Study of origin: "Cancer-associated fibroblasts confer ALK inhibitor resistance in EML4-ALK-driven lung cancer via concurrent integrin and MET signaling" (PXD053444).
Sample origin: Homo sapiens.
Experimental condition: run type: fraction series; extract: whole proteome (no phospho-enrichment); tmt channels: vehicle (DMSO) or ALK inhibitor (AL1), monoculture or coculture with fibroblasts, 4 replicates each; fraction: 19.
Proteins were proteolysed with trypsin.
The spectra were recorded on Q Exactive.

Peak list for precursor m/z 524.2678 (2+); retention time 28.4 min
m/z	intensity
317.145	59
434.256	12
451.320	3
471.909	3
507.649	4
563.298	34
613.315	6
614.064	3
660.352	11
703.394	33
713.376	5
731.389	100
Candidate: (tmtpro)-EEPAPSN (fairly high)
Elemental formula: C38[13C]7H71N9[15N]2O17; Calculated mass: 1046.5205 Da; Mass error: +0.5 ppm; Backbone bonds with an ion: 4 of 6; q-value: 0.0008; Source protein: Cell cycle and apoptosis regulator protein 2 (CCAR2, Q8N163); Position in protein: 917-923; Organism: Homo sapiens; Observed mass: 1046.521 Da
Identified fragments:
317.145	59	y3
434.256	12	b1
451.320	3	?
471.909	3	?
507.649	4	?
563.298	34	b2
613.315	6	?
614.064	3	?
660.352	11	b3
703.394	33	a4
713.376	5	b4-H2O
731.389	100	b4